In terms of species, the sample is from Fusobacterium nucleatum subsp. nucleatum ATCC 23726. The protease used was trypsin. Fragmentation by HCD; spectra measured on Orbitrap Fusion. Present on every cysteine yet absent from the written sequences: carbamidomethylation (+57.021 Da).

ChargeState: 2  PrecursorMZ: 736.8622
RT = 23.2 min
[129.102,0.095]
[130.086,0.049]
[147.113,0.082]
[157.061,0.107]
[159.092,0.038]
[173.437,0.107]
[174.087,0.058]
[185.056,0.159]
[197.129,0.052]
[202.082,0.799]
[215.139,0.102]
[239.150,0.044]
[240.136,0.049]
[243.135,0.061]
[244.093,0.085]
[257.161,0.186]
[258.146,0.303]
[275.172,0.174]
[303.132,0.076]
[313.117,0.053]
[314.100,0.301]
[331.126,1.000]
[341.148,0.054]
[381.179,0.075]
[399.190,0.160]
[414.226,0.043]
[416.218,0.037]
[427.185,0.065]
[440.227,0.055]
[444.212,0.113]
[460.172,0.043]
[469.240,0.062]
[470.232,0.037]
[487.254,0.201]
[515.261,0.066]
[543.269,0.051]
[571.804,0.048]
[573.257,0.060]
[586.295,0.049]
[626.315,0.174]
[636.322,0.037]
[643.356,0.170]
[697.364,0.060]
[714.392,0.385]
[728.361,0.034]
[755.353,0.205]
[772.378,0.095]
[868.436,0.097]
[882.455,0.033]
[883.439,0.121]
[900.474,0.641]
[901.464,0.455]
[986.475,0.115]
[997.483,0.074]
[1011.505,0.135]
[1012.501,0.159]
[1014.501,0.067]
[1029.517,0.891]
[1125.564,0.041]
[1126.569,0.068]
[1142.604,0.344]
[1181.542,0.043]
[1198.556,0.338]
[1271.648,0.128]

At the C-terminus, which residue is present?
Lysine [K].

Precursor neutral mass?
1471.710 Da. Working: subtract the proton mass 1.00728 from the m/z, then multiply by 2.

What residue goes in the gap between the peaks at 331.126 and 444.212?
Observed 113.086, residue mass 113.084, matched to leucine or isoleucine (L/I).

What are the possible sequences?
SNEIEWARPDQK - 0.99

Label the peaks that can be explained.
129.102 [y1-H2O]; 130.086 [y1-NH3]; 147.113 [y1]; 159.092 [W immonium]; 174.087 [a2]; 185.056 [b2-NH3]; 202.082 [b2]; 215.139 [internal EI-CO]; 243.135 [internal EI]; 244.093 [internal NE]; 257.161 [y2-H2O]; 258.146 [y2-NH3]; 275.172 [y2]; 303.132 [a3]; 313.117 [b3-H2O]; 314.100 [b3-NH3]; 331.126 [b3]; 341.148 [internal PDQ]; 414.226 [internal WAR]; 416.218 [a4]; 427.185 [b4-NH3]; 440.227 [internal ARPD]; 444.212 [b4]; 469.240 [y4-H2O]; 470.232 [y4-NH3]; 487.254 [y4]; 515.261 [y8^2]; 543.269 [internal EWAR]; 571.804 [y9^2]; 573.257 [b5]; 636.322 [y10^2]; 643.356 [y5]; 697.364 [y6-NH3]; 714.392 [y6]; 882.455 [y7-H2O]; 883.439 [y7-NH3]; 900.474 [y7]; 986.475 [b8]; 1011.505 [y8-H2O]; 1012.501 [y8-H2O M+1]; 1029.517 [y8]; 1125.564 [y9-NH3]; 1142.604 [y9]; 1198.556 [b10]; 1271.648 [y10]